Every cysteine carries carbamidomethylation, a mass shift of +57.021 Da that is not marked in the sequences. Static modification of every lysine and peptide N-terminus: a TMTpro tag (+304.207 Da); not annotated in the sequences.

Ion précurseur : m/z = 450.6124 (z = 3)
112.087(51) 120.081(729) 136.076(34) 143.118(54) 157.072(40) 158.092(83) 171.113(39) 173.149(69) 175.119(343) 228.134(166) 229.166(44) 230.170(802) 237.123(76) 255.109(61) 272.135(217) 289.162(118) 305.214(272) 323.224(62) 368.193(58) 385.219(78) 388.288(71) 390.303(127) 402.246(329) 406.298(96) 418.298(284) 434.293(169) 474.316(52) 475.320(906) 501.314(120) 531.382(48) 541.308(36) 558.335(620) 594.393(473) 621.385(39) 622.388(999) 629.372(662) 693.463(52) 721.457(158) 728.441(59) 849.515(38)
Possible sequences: {"LGFVAGVINR": 0.99}
Mods: only the fixed ones
Elemental formula: C56[13C]7H105N15[15N]2O15
Error: +0.2 ppm
Cleavages seen: 9 of 9
From protein: V-type proton ATPase 116 kDa subunit a 1 (ATP6V0A1, Q93050)
Residues: 168-177
Measured neutral mass: 1348.815 Da
Fragment ions: 112.087 = Imm-R-17 | 120.081 = Imm-F | 143.118 = int VA-28 | 158.092 = y1-17 | 171.113 = int VA | 175.119 = y1 | 228.134 = int IN | 272.135 = y2-17 | 289.162 = y2 | 305.214 = intact tag | 385.219 = y3-17 | 390.303 = a1 | 402.246 = y3 | 418.298 = b1 | 475.320 = b2 | 501.314 = y4 | 541.308 = y5-17 | 558.335 = y5 | 594.393 = a3 | 622.388 = b3 | 629.372 = y6 | 693.463 = a4 | 721.457 = b4 | 728.441 = y7 | 849.515 = b6

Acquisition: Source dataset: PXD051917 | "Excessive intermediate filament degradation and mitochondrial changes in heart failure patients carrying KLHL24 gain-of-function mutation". Sample: Homo sapiens. The proteins underwent trypsin digestion. Recorded with HCD fragmentation (instrument: Orbitrap Exploris 480).